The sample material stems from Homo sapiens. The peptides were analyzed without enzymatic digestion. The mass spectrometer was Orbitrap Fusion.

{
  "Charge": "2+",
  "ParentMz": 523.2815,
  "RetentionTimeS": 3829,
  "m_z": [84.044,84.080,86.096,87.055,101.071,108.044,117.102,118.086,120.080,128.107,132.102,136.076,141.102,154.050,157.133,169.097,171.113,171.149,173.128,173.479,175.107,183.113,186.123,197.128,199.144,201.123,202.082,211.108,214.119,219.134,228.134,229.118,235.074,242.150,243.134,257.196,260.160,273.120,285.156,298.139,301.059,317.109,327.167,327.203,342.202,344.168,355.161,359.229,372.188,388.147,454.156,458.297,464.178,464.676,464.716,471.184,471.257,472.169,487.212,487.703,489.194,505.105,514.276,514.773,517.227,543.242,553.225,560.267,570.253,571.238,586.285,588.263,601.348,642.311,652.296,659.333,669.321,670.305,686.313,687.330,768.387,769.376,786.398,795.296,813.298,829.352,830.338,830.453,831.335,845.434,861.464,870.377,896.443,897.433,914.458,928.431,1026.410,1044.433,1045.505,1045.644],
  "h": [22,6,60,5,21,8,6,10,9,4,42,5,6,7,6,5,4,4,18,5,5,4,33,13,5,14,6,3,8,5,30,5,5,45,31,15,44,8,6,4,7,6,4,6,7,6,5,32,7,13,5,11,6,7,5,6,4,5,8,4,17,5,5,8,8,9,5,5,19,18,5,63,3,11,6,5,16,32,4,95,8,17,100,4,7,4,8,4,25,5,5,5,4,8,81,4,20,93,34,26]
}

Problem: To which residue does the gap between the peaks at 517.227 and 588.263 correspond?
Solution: The residue matching the gap of 71.036 is alanine (A), residue mass 71.037.

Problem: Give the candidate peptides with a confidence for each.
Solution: VTDSNAVVQL (almost certain)

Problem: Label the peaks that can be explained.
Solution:
132.102	y1
260.160	y2
359.229	y3
458.297	y4
845.434	y8
201.123	b2
517.227	b5
588.263	b6
687.330	b7
786.398	b8
914.458	b9
242.150	y2-18
243.134	y2-17
342.202	y3-17
183.113	b2-18
298.139	b3-18
570.253	b6-18
571.238	b6-17
669.321	b7-18
670.305	b7-17
768.387	b8-18
769.376	b8-17
896.443	b9-18
897.433	b9-17
173.128	a2
560.267	a6
659.333	a7
514.276	precursor-18^2+
171.113	int(AV)
171.149	int(VV-28)
199.144	int(VV)
202.082	int(SN)
228.134	int(VQ)
273.120	int(SNA)
285.156	int(NAV)
317.109	int(DSN)
327.203	int(VVQ)
372.188	int(SNAV)
388.147	int(DSNA)
84.044	imm Q-17
86.096	imm L/I
87.055	imm N
101.071	imm Q